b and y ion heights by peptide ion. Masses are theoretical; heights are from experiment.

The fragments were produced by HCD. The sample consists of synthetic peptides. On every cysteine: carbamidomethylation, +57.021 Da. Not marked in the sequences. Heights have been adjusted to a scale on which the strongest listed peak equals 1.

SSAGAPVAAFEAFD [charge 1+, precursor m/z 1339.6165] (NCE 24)
966.457   1.000 = y9
1059.510   0.693 = b12
988.473   0.538 = b11
1206.579   0.530 = b13
712.362   0.464 = b9
859.431   0.380 = b10
641.325   0.310 = b8
770.336   0.250 = y7
570.288   0.146 = b7
1094.515   0.115 = y11
1165.552   0.096 = y12
1037.494   0.070 = y10
374.167   0.068 = b5
699.298   0.063 = y6
628.261   0.039 = y5
471.220   0.024 = b6
481.193   0.009 = y4
1252.584   0.009 = y13
869.404   0.009 = y8
352.150   0.007 = y3
281.113   0.005 = y2

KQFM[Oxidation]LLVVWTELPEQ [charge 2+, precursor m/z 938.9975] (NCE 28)
373.172   1.000 = y3
147.076   0.243 = y1
975.570   0.169 = b8
1504.823   0.156 = b12
876.501   0.140 = b7
486.256   0.124 = y4
1161.649   0.095 = b9
902.425   0.069 = y7
1391.739   0.059 = b11
865.963   0.040 = b14^2
276.119   0.039 = y2
664.349   0.039 = b5
777.433   0.038 = b6
1262.697   0.034 = b10
1001.494   0.034 = y8
696.373   0.025 = b11^2
631.852   0.024 = b10^2

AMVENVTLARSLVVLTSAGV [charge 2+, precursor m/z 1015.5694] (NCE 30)
1483.830   1.000 = b14
1384.762   0.875 = b13
1285.693   0.556 = b12
692.884   0.494 = b13^2
643.350   0.451 = b12^2
1596.914   0.448 = b15
203.085   0.369 = b2
175.108   0.366 = y2
246.145   0.310 = y3
586.808   0.292 = b11^2
742.419   0.256 = b14^2
547.309   0.236 = y6
543.292   0.229 = b10^2
434.225   0.210 = y5
333.177   0.210 = y4
302.153   0.209 = b3
644.307   0.201 = b6
431.196   0.187 = b4
849.485   0.179 = b16^2
1101.663   0.156 = y11
1085.577   0.154 = b10
1599.943   0.114 = y16

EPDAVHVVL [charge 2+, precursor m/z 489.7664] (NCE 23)
132.102   1.000 = y1
752.430   0.276 = y7
566.366   0.260 = y5
467.298   0.253 = y4
231.170   0.247 = y2
637.403   0.126 = y6
748.362   0.083 = b7
425.245   0.073 = y8^2
424.219   0.055 = b8^2
376.719   0.037 = y7^2
649.294   0.034 = b6
374.685   0.026 = b7^2
227.103   0.016 = b2
330.239   0.014 = y3

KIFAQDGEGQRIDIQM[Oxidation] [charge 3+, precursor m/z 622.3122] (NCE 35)
166.053   1.000 = y1
729.870   0.581 = b13^2
242.186   0.096 = b2
786.412   0.094 = b14^2
294.112   0.078 = y2
615.815   0.067 = b11^2
389.255   0.061 = b3
850.442   0.057 = b15^2
703.377   0.056 = b6
460.292   0.053 = b4
588.350   0.030 = b5
760.399   0.027 = b7
672.357   0.026 = b12^2
889.441   0.019 = b8
1074.521   0.015 = b10
407.196   0.013 = y3
352.192   0.013 = b6^2
976.488   0.010 = y8
791.408   0.009 = y6
294.679   0.006 = b5^2
919.467   0.006 = y7
946.463   0.006 = b9
553.269   0.005 = y9^2
522.223   0.004 = y4
380.703   0.004 = b7^2

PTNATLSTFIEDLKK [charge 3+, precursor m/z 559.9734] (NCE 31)
745.445   1.000 = y6
632.361   0.842 = y5
892.514   0.612 = y7
1080.594   0.423 = y9
485.235   0.331 = b5
446.761   0.301 = y7^2
503.319   0.271 = y4
790.930   0.271 = y14^2
147.113   0.266 = y1
993.562   0.266 = y8
373.226   0.218 = y6^2
598.320   0.214 = b6
384.188   0.214 = b4
497.284   0.201 = y8^2
540.800   0.192 = y9^2
199.108   0.179 = b2
740.406   0.166 = y13^2
275.208   0.154 = y2
388.292   0.150 = y3
685.352   0.128 = b7
1193.678   0.105 = y10
683.385   0.097 = y12^2
786.399   0.095 = b8
647.866   0.091 = y11^2
933.468   0.081 = b9
313.151   0.077 = b3
597.342   0.068 = y10^2
1294.725   0.063 = y11

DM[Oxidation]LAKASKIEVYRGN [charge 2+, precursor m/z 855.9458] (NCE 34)
263.070   1.000 = b2
376.154   0.478 = b3
850.442   0.293 = y7
737.358   0.204 = y6
608.315   0.195 = y5
509.247   0.123 = y4
632.854   0.101 = y11^2
133.061   0.098 = y1
668.373   0.085 = y12^2
447.191   0.062 = b4
346.183   0.049 = y3
646.323   0.034 = b6